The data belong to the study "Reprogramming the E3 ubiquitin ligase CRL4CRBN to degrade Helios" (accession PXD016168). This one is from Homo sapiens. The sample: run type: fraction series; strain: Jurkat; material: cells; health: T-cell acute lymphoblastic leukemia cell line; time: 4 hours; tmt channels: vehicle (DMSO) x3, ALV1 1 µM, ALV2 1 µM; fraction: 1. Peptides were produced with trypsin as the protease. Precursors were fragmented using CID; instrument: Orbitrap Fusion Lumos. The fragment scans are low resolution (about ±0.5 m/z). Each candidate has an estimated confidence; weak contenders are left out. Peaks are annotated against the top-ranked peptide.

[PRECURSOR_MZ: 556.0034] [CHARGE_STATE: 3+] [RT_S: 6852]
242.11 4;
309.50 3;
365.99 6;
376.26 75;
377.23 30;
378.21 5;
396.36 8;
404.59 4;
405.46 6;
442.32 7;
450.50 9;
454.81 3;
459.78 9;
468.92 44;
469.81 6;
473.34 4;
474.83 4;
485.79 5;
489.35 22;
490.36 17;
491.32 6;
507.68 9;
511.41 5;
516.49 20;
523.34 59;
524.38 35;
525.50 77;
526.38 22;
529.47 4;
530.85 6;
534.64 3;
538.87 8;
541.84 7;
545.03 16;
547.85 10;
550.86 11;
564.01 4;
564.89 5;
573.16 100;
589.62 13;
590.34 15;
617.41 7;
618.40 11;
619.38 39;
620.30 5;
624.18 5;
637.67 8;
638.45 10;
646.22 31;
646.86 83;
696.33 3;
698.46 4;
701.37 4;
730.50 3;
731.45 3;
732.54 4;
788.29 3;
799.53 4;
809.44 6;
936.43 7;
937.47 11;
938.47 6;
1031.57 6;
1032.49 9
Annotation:
mz,ion
376.26,y1
489.35,y2
617.41,y3
730.50,y4
637.67,y10^2+
936.43,b7
468.92,b7^2+
525.50,b8^2+
589.62,b9^2+
646.22,b10^2+
590.34,b4-H2O
459.78,b7-H2O^2+
1031.57,b8-H2O
516.49,b8-H2O^2+
First choice: [+229.1629]-YGGTSIQLQLK[+229.1629]
How sure: probable, 90%
Also possible: none
Mods: a TMT 6/10/11-plex tag on the N-terminus and a TMT 6/10/11-plex tag on K11
Elemental formula: C70[13C]8H130N16[15N]2O21
Calculated monoisotopic mass: 1664.9867 Da
Mass error: +1.0 ppm
Species: Homo sapiens